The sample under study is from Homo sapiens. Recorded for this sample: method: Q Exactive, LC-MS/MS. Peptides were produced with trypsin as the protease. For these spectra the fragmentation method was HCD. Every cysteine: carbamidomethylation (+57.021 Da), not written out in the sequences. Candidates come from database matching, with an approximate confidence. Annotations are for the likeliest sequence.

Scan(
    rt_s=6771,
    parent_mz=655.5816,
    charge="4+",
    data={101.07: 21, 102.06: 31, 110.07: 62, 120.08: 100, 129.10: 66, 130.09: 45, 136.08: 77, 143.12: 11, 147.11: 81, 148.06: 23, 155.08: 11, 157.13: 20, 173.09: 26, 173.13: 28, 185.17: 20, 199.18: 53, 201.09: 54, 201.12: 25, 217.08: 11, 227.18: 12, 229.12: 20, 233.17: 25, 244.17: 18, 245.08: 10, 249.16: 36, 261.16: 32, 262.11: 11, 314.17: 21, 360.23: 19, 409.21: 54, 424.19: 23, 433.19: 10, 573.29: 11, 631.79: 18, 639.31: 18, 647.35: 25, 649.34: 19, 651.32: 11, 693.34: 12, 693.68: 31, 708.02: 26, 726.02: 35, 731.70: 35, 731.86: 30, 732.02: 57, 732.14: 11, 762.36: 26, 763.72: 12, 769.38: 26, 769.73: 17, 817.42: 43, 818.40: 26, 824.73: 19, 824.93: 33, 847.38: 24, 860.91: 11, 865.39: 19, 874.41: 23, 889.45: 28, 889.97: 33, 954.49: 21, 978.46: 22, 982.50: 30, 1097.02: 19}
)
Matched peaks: 147.11 (y1 +K), 824.93 (y15^2+), 889.45 (y16^2+ +E), 982.50 (y18^2+ +GE), 693.34 (y19^3+ +N), 1097.02 (y20^2+ +D), 731.70 (y20^3+), 769.38 (y21^3+ +I), 201.09 (b2 +EA), 314.17 (b3 +L), 129.10 (y1-H2O), 130.09 (y1-NH3), 639.31 (b6-NH3), 102.06 (a1), 173.09 (a2), 651.32 (prec-NH3^4+), 101.07 (Imm-Q), 120.08 (Imm-F)
Suggested sequence: EALIDNGEEFSGRGN[Deamidated]SPISQRITK
Assignment confidence: 45%
Could also be: EALIDNGEEFSGRGNSPISQ[Deamidated]RITK - 35%; EALIDN[Deamidated]GEEFSGRGNSPISQRITK - 10%
Too few site-determining ions to place the modification firmly.
Neutral mass: 2618.297 Da